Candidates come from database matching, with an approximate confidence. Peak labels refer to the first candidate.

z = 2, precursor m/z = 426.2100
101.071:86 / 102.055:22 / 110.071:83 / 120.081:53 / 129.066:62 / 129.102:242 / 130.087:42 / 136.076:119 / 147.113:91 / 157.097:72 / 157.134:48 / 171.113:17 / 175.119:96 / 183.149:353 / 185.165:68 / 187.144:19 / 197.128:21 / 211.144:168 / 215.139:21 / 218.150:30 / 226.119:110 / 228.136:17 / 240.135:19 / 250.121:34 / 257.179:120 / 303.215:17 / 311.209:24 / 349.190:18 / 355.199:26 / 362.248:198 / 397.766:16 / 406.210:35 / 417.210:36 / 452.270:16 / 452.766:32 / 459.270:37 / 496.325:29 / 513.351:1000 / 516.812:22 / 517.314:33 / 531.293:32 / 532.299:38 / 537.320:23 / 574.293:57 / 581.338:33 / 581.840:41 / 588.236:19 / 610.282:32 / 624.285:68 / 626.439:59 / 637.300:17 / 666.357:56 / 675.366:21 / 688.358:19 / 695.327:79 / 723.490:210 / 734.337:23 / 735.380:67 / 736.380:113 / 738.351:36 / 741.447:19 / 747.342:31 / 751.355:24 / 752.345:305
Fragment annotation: 147.113 is y1 +K, 218.150 is y2 +A, 349.190 is y3 +M, 406.210 is y4 +G, 624.285 is y6 +SM, 695.327 is y7 +A, 752.345 is y8 +G, 157.097 is b2 +VG, 228.136 is b3 +A, 130.087 is y1-NH3, 734.337 is y8-H2O, 129.102 is a2
Sequence: VGASMGMAK 99%
PTMs: none; Chemical formula: C34H62N10O11S2; Theoretical neutral mass: 850.4041 Da; Error: +1.6 ppm; Share of listed intensity explained: 21%; Protein match: GMP synthase [glutamine-hydrolyzing] (guaA, F0RH22); Location: 373-381; Organism: Cellulophaga lytica; Measured neutral mass: 850.405 Da; Order not shown by the fragments: S4-M5
Another precursor seems to contribute: GAPIPIKR/2 at m/z 426.28, with 129.066 is b2, 175.119 is y1, 226.119 is b3, 303.215 is y2, 513.351 is y4, 626.439 is y5, 723.490 is y6

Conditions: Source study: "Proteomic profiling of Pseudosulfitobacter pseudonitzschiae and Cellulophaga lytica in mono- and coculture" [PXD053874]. Species in the dataset: Cellulophaga lytica and Pseudosulfitobacter pseudonitzschiae. Sample details: material: cells from agar colonies; medium: RMAR agar (1.2% agar). Proteins were cut into peptides with trypsin. Fragmentation was carried out by HCD, with Orbitrap Exploris 480 as the instrument.